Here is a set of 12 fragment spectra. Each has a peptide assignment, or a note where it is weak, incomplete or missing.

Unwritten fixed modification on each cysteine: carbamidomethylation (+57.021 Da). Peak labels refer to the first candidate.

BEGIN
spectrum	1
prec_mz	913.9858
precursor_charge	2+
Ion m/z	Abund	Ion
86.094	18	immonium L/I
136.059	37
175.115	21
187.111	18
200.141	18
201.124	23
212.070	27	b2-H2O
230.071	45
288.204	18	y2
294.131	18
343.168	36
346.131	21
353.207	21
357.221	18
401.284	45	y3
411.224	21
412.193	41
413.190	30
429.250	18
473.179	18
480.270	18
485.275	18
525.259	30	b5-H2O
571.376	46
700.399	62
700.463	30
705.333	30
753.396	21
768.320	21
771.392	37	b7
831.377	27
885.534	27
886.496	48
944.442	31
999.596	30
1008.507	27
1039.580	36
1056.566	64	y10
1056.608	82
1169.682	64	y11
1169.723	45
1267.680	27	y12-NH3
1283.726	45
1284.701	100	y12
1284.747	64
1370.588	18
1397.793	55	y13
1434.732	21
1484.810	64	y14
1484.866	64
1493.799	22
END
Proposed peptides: {"DNISLDLGNNAEAVILR": "very likely, 90%"}

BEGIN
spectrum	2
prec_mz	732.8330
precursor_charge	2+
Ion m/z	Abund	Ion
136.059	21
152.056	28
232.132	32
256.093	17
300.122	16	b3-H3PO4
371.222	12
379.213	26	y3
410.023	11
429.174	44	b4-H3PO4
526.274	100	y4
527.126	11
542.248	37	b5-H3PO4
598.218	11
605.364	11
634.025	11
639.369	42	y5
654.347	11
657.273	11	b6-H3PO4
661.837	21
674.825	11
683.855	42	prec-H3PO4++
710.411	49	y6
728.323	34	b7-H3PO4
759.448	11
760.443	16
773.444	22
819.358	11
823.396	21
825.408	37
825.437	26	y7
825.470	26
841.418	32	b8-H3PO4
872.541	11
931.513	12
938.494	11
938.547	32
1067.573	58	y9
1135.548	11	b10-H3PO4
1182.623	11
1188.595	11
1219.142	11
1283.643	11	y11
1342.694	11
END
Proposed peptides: {"T[Phospho]TDELDAIFFGR": "near certain, 98%"}

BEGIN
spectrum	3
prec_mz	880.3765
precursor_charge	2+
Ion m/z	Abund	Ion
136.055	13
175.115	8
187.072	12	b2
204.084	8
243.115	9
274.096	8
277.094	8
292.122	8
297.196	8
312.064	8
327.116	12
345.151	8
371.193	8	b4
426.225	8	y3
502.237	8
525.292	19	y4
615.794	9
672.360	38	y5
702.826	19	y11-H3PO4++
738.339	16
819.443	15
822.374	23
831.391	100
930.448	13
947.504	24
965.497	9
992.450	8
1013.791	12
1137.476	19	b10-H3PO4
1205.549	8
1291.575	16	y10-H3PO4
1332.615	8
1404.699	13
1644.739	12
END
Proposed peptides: {"DAALS[Phospho]CDQFFVNHR": "very likely, 90%"}

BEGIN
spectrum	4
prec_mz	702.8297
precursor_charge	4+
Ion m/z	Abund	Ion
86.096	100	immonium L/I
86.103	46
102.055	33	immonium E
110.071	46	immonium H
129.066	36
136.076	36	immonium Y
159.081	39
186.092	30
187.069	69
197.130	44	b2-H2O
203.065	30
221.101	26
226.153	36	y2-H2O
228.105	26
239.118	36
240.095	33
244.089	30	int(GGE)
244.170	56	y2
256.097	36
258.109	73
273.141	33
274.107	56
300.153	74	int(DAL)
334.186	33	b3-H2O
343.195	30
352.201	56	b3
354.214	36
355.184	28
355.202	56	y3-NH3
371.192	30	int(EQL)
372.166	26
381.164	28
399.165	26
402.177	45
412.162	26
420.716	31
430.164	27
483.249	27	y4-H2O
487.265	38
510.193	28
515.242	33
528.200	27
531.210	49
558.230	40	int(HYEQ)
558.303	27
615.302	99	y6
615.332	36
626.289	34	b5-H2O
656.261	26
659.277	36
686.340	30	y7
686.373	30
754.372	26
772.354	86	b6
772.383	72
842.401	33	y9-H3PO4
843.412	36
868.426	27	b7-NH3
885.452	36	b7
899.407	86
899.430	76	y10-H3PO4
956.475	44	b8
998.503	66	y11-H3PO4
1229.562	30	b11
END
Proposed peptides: {"LTHYEQLASDALAGEIVGS[Phospho]SAGGEQPK": "toss-up, 55%", "LTHYEQLASDALAGEIVGSS[Phospho]AGGEQPK": "long shot, 35%"}
Same sequence; the site is what is uncertain.

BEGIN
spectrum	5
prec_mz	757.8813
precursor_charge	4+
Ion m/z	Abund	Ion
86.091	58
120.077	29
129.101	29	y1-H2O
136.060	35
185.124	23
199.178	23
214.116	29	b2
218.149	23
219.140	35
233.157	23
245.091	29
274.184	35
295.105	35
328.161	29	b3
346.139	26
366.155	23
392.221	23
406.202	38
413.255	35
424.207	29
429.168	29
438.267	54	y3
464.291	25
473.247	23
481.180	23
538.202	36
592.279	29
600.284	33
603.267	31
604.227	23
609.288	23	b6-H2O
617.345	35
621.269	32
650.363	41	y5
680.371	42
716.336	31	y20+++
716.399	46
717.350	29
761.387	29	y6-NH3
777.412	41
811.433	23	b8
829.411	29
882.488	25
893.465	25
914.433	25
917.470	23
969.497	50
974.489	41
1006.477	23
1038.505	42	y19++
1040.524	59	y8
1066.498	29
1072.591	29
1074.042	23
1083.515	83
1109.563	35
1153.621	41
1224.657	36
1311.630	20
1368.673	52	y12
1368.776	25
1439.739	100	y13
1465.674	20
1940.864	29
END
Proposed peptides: {"VNNIGEIAAAGADM[Oxidation]FVAGSAIFDQPDYKK": "very likely, 90%"}

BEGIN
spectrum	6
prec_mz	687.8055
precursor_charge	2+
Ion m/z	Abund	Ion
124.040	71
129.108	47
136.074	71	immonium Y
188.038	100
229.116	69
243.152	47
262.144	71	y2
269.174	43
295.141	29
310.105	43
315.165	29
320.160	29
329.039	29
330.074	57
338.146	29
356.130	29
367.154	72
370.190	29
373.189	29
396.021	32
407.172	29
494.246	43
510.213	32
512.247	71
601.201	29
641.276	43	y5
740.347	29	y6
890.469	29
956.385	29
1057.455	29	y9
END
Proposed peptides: {"GM[Oxidation]LTTDVESYDK": "very likely, 90%"}

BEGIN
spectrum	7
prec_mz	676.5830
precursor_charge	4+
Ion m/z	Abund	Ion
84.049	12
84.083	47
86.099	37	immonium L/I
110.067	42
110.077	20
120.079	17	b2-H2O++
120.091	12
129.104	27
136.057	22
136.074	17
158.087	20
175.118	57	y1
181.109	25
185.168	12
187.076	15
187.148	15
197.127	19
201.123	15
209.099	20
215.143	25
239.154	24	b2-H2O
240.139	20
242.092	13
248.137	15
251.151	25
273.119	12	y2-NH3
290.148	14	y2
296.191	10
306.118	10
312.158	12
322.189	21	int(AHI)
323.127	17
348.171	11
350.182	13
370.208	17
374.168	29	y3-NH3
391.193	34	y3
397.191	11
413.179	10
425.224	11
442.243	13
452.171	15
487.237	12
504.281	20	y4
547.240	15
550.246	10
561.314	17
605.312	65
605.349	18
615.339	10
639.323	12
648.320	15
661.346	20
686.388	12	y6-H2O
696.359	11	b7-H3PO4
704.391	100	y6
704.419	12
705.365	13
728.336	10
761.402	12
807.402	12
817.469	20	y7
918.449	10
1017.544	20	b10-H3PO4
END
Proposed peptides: {"KQVS[Phospho]DGVAHIHASFNNTIVTITDR": "likely, 75%", "KQVSDGVAHIHAS[Phospho]FNNTIVTITDR": "long shot, 10%"}
Same sequence; the site is what is uncertain.

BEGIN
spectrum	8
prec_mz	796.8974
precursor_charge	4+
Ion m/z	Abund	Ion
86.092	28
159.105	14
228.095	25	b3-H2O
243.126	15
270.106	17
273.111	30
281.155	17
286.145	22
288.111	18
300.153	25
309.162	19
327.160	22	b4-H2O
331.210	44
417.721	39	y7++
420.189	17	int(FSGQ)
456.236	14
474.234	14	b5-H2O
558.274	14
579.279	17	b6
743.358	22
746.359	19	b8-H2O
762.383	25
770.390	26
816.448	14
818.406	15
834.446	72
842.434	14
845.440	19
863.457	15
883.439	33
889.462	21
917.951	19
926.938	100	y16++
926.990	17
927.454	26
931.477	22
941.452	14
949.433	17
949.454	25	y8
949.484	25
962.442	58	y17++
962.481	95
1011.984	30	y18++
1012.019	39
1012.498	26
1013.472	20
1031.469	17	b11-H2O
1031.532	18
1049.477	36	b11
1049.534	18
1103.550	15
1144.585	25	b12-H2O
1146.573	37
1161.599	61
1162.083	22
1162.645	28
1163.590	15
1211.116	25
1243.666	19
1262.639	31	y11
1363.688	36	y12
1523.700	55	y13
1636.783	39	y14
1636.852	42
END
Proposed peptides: {"GTSVFSGQVGELVASELCTVVDDGTMVDRR": "very likely, 90%"}

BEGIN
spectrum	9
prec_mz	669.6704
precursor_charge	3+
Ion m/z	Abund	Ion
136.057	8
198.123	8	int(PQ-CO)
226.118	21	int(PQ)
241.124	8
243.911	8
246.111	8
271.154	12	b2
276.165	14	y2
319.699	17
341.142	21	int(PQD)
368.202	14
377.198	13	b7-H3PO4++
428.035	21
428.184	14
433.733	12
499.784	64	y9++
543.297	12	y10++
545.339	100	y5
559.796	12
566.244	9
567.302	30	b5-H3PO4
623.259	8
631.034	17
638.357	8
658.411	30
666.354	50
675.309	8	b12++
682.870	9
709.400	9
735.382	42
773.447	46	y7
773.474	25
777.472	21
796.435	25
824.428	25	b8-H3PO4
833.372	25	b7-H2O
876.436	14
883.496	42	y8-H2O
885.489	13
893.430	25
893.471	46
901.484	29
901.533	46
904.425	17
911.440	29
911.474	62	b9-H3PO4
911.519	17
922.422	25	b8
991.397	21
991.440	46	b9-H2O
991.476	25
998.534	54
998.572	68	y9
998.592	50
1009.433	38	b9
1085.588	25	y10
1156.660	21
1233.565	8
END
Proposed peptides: {"RNNLS[Phospho]VSASPQDIGVLTR": "near certain, 98%"}

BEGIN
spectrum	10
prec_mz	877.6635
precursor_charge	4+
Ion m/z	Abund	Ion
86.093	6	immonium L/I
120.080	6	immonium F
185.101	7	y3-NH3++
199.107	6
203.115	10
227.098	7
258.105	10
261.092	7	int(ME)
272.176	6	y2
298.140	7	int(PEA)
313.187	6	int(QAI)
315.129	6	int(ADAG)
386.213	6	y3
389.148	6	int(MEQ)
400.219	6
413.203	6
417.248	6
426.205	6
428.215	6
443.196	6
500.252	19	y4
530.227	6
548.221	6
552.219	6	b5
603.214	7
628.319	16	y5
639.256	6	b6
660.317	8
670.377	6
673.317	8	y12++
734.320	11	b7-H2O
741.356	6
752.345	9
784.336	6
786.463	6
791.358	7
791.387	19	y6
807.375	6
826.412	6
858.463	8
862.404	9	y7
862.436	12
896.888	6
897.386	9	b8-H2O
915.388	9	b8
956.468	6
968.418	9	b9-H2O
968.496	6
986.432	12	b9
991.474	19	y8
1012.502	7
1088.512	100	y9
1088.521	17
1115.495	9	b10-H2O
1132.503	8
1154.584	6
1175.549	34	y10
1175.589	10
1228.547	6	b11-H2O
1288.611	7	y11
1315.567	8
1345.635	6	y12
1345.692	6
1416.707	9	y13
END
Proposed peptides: {"FMSDASIYAFLSMEQAIADAGLSPEAYQNNPR": "near certain, 99%"}

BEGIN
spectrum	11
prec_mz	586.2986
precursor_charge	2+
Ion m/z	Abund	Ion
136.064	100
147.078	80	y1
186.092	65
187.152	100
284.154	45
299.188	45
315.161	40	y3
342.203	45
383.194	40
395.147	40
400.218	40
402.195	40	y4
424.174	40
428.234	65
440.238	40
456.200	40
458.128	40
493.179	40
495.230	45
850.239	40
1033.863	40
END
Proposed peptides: {"LTLNAEQSPAQ": "very likely, 90%"}

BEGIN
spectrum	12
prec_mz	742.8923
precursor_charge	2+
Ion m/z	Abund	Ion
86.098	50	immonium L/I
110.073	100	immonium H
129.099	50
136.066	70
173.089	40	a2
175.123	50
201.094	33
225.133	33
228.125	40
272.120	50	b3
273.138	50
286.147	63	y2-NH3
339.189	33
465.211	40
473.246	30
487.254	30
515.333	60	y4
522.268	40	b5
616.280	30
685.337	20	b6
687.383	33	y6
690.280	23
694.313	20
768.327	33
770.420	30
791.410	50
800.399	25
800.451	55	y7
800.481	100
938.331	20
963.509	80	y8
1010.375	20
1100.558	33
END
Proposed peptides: {"AEAIHYIGDLVQR": "very likely, 90%"}

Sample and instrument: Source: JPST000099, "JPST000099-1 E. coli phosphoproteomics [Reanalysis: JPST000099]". Sample organism: Escherichia coli. Proteins were cut into peptides with trypsin. Acquisition instrument: TripleTOF 5600.